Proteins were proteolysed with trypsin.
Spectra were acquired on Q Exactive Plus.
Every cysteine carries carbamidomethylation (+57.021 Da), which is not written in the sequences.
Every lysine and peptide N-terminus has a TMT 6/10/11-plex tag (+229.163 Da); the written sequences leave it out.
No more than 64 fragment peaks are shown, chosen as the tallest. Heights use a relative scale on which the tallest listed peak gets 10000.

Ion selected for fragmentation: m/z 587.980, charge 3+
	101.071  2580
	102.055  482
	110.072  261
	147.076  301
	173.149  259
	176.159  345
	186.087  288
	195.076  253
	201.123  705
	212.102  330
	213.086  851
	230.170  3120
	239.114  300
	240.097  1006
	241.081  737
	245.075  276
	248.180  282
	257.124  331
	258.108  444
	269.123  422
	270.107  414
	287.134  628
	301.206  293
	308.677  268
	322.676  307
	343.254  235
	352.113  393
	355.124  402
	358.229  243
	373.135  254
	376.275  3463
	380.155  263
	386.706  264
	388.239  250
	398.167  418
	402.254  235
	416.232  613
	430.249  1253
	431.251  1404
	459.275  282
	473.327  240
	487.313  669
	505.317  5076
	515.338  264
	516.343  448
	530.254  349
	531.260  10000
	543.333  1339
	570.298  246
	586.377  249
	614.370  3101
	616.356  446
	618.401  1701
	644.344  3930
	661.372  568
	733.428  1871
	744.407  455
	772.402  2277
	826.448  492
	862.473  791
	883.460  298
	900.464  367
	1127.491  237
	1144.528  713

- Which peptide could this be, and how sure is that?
  GEDIQQEDIEK
Posterior probability: 99%
Runners-up: -

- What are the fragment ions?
  101.071	imm. Q
102.055	imm. E
230.170	tag ion
240.097	int(QE-18)
245.075	int(ED)
257.124	int(QQ)
258.108	int(QE)
355.124	int(QED-18)
373.135	int(QED)
376.275	y1
388.239	a2
416.232	b2
505.317	y2
531.260	b3
618.401	y3
644.344	b4
733.428	y4
744.407	a5
772.402	b5
862.473	y5
900.464	b6
1144.528	b8